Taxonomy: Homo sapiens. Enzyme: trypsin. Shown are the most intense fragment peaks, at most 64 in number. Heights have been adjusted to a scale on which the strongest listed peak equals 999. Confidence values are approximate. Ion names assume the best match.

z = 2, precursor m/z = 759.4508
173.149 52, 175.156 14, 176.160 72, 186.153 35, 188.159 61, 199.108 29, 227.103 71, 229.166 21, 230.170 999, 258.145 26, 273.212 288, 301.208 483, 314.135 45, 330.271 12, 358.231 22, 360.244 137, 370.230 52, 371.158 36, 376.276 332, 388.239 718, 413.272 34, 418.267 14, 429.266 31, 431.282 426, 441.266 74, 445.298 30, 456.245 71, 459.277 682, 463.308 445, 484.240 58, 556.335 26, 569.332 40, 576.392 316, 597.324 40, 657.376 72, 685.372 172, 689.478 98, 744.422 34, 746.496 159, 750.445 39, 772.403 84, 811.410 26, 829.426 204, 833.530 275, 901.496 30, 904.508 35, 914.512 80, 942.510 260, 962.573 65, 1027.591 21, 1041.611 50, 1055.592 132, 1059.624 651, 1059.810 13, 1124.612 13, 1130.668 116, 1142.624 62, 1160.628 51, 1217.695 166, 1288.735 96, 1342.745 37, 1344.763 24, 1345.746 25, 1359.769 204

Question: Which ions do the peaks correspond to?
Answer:
m/z 376.276: y1 +K(tmt)
m/z 463.308: y2 +S
m/z 576.392: y3 +L
m/z 689.478: y4 +L
m/z 746.496: y5 +G
m/z 833.530: y6 +S
m/z 962.573: y7 +E
m/z 1059.624: y8 +P
m/z 1130.668: y9 +A
m/z 1217.695: y10 +S
m/z 301.208: b1 +(tmt)-A
m/z 388.239: b2 +S
m/z 459.277: b3 +A
m/z 556.335: b4 +P
m/z 685.372: b5 +E
m/z 772.403: b6 +S
m/z 829.426: b7 +G
m/z 942.510: b8 +L
m/z 1055.592: b9 +L
m/z 1142.624: b10 +S
m/z 445.298: y2-H2O
m/z 1041.611: y8-H2O
m/z 370.230: b2-H2O
m/z 441.266: b3-H2O
m/z 811.410: b7-H2O
m/z 1124.612: b10-H2O
m/z 273.212: a1
m/z 360.244: a2
m/z 431.282: a3
m/z 657.376: a5
m/z 914.512: a8
m/z 750.445: precursor-H2O++
m/z 199.108: int PE-CO
m/z 227.103: int PE
m/z 258.145: int SGL
m/z 314.135: int PES
m/z 371.158: int PESG
m/z 484.240: int PESGL
m/z 597.324: int PESGLL
m/z 230.170: intact tag

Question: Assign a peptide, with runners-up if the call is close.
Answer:
1. (tmt)-ASAPESGLLSK(tmt) 0.99

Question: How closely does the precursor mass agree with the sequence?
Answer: Calculation gives m/z 759.4506, hence an error of +0.3 ppm.

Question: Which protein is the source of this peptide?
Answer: Isochorismatase domain-containing protein 1 (ISOC1, Q96CN7), residues 287 to 297.

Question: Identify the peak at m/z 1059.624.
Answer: m/z 1059.624 is labelled y8, which refers to the last 8 residues (PESGLLSK), charge 1+.

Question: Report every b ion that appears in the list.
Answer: b1, b2, b3, b4, b5, b6, b7, b8, b9 and b10.